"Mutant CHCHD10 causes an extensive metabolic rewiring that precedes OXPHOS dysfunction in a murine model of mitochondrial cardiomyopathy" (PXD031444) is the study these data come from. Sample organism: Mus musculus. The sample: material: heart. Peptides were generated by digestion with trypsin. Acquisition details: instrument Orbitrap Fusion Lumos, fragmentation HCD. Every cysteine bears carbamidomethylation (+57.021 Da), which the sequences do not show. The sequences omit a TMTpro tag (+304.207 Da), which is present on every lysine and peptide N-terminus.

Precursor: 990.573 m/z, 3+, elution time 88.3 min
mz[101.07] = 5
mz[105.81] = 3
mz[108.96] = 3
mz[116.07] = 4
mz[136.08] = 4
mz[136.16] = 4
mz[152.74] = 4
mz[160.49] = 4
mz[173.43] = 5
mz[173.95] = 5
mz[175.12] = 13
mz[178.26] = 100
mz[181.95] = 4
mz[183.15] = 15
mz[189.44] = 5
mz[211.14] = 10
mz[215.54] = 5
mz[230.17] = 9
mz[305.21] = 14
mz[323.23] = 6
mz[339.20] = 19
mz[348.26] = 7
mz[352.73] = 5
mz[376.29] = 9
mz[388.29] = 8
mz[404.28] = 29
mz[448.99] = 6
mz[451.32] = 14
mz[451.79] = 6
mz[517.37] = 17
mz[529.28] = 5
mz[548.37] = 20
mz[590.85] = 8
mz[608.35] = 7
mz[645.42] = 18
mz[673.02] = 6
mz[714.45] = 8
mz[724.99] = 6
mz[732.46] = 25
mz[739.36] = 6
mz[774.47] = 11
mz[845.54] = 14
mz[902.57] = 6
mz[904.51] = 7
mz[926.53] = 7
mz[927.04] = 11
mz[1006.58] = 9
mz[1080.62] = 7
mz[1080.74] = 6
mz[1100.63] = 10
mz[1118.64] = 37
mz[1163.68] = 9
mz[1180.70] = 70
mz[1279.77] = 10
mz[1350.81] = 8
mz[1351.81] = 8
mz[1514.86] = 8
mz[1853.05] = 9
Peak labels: 175.12 y1 +R, 1180.70 y7, 590.85 y7++, 1279.77 y8 +V, 1350.81 y9 +A, 926.53 y13++, 404.28 b1 +V, 517.37 b2 +L, 645.42 b3 +Q, 732.46 b4 +S, 845.54 b5 +L, 902.57 b6 +G, 1118.64 b8 +SE, 1163.68 y7-NH3, 714.45 b4-H2O, 1100.63 b8-H2O, 376.29 a1, 183.15 int(PI-CO), 211.14 int(PI), 339.20 int(PIQ), 101.07 Imm-Q, 136.08 Imm-Y, 305.21 intact tag, 927.04 y13++ isotope, 1351.81 y9 isotope
Suggested sequence: VLQSLGSEPIQYAVPVVKYDR, almost certain
Elemental formula: C124[13C]14H223N29[15N]4O38 | Monoisotopic mass: 2968.6883 Da | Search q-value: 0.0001 | Neutral mass: 2968.697 Da